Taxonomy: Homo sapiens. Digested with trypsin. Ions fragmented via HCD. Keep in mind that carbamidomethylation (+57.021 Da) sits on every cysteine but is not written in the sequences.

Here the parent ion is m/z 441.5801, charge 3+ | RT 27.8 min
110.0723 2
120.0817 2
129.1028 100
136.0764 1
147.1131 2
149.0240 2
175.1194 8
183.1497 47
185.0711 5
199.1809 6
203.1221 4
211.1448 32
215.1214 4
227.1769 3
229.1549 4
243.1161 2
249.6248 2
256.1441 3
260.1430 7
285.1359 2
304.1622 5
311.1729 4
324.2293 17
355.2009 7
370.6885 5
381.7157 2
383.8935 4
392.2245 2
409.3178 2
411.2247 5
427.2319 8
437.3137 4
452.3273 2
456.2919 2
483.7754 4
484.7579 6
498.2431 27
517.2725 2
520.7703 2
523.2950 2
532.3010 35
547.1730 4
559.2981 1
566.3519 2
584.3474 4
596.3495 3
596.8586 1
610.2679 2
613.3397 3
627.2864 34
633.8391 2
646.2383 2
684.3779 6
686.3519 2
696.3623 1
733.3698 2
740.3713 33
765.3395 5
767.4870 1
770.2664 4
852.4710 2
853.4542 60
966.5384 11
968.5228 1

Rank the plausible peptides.
MKPILLQ[Deamidated]GHER - very strong

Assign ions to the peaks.
y7 = 853.4542; int(PI-CO) = 183.1497; y9 2+ = 532.3010; y5 = 627.2864; y6 = 740.3713; int(PI) = 211.1448; y4 = 498.2431; int(PIL) = 324.2293; y8 = 966.5384; y1 = 175.1194; y7 2+ = 427.2319; y9 3+ = 355.2009; b2 = 260.1430; int(IL-CO) = 199.1809; y6 2+ = 370.6885; y2 = 304.1622; int(PILL) = 437.3137; y8 2+ = 483.7754; int(IL) = 227.1769; y10 2+ = 596.3495; y4 2+ = 249.6248; b2-NH3 = 243.1161; int(PILLQ[Deamidated]) = 566.3519; immonium H = 110.0723; int(KPIL) = 452.3273; y9-H2O 2+ = 523.2950